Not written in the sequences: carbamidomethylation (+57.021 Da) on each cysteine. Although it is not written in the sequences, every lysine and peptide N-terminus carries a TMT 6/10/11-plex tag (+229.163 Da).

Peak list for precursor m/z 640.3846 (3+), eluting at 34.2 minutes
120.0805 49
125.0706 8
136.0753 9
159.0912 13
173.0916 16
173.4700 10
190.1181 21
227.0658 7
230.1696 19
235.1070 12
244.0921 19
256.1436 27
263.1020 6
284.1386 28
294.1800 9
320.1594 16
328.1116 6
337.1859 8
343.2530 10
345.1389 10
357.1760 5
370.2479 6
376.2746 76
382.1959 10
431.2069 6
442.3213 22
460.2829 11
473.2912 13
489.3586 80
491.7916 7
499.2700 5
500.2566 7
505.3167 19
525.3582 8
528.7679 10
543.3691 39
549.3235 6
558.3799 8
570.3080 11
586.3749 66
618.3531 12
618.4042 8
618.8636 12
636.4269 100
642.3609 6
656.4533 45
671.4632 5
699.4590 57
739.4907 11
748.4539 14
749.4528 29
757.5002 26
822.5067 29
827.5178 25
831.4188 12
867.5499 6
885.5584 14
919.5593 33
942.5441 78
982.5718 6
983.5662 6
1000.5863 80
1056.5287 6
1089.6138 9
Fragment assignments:
376.27 y1
489.36 y2
636.43 y3
822.51 y4
919.56 y5
460.28 y5++
343.25 b1
442.32 b2
543.37 b3
656.45 b4
757.50 b5
885.56 b6
1000.59 b7
525.36 b3-H2O
739.49 b5-H2O
867.55 b6-H2O
982.57 b7-H2O
983.57 b7-NH3
244.09 internal-QD
256.14 internal-PW-CO
284.14 internal-PW
345.14 internal-TQD
431.21 internal-PWF
120.08 imm F
159.09 imm W
230.17 whole tag
Sequence: LVTLTQDPWFIK - 0.99
Formula: C87[13C]8H149N17[15N]2O22; Calculated monoisotopic mass: 1918.1334 Da; Precursor mass error: -0.7 ppm; Explained intensity: 58%; Bond coverage: 11 of 11; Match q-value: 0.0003; Species: Chaetomium thermophilum; Neutral mass: 1918.132 Da; Residues whose order the peaks leave open: none

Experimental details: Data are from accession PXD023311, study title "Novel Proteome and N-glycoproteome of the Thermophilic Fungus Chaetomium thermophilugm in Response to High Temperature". Sample: Thermochaetoides thermophila. Sample conditions: strain: CGMCC 3.17990; material: mycelium; medium: CCM medium; time: 3 days growth; temperature: 30, 50 and 55 °C mixed in one TMT set; fraction: 6. Digestion: trypsin. The peptide ions were fragmented by HCD; the mass spectrometer was Q Exactive Plus.